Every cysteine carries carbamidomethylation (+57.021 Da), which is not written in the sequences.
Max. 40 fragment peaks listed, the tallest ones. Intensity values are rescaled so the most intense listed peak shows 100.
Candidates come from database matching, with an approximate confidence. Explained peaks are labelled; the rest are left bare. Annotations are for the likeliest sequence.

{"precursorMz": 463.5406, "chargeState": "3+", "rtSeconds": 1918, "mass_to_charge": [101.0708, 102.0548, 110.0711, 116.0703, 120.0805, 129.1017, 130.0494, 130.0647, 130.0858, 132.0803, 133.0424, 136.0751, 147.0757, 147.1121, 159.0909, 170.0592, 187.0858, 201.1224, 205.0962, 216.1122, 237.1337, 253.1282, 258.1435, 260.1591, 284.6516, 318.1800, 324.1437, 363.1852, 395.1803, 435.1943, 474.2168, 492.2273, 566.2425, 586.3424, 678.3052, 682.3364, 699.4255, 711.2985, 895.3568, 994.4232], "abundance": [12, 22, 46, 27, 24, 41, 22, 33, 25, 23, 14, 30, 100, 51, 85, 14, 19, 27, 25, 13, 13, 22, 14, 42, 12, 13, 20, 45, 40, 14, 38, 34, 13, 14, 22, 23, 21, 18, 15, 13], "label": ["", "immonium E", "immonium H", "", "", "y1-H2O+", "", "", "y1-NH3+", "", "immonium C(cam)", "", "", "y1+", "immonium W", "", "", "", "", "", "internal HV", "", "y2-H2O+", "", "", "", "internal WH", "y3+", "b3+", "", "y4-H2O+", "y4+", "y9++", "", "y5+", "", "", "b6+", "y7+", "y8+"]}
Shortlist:
- AWHVGCWESEK (confidence 99%)
Modifications: only the fixed ones | Chemical formula: C62H85N17O18S | Theoretical neutral mass: 1387.5979 Da | Error: +1.5 ppm | Explained intensity: 52% | Bonds covered: 7 of 10 | Order not fixed by the main ion series: A1-W2, G5-C6, S9-E10

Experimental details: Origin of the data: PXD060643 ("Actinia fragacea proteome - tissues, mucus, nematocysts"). The sample material stems from Actinia fragacea. Recorded for this sample: extract: SDT buffer protein extract, trypsin digest. The protease used was trypsin. The mass spectrometer used for acquisition was Q Exactive HF.